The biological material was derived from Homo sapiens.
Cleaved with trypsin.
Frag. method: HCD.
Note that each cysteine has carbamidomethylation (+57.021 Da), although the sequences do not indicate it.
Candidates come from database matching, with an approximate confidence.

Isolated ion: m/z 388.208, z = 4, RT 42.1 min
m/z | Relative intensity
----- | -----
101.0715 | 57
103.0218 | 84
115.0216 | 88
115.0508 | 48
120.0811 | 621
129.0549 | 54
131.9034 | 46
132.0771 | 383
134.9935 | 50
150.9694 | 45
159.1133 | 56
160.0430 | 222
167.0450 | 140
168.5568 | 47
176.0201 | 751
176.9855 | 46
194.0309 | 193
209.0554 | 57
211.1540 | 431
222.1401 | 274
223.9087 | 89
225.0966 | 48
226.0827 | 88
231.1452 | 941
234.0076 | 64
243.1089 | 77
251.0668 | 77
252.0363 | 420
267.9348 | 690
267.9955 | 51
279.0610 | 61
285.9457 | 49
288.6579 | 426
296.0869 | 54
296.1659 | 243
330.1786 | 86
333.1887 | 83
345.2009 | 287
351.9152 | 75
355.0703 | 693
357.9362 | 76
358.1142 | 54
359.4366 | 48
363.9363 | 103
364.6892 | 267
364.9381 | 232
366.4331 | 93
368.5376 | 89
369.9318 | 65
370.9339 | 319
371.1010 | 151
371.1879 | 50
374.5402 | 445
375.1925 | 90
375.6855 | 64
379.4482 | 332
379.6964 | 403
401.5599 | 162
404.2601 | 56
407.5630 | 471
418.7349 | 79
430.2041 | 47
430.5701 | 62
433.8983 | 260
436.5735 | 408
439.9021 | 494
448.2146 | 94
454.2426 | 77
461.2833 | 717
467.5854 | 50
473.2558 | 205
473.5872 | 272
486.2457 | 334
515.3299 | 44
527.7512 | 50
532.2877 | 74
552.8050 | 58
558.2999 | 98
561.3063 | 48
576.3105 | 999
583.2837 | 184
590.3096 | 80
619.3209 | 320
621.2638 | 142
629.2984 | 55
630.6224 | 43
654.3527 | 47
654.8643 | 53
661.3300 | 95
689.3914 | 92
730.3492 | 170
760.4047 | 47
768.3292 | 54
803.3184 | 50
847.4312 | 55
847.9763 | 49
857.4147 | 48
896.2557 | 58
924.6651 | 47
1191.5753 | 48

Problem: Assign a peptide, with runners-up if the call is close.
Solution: NQSVREFLDGTRK
Confidence: very strong

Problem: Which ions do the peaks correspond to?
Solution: Q immonium at 101.0715, F immonium at 120.0811, y4-H2O^2 at 222.1401, b2-H2O at 225.0966, b2-NH3 at 226.0827, y4^2 at 231.1452, b2 at 243.1089, y5^2 at 288.6579, y6^2 at 345.2009, y9^3 at 374.5402, y3 at 404.2601, y10^3 at 407.5630, y7^2 at 418.7349, internal DGTR at 430.2041, y11^3 at 436.5735, y4 at 461.2833, internal VREF at 532.2877, y5-H2O at 558.2999, y9^2 at 561.3063, y5 at 576.3105, y11^2 at 654.3527, y6 at 689.3914

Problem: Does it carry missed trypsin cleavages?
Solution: 2 found, after R5 and R12.

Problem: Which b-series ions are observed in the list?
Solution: b2.

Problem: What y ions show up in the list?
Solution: y3, y4, y5, y6, y7, y9, y10 and y11.

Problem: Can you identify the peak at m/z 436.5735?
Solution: The ion y11^3 gives the peak at m/z 436.5735; it corresponds to the last 11 residues (SVREFLDGTRK), charge 3+.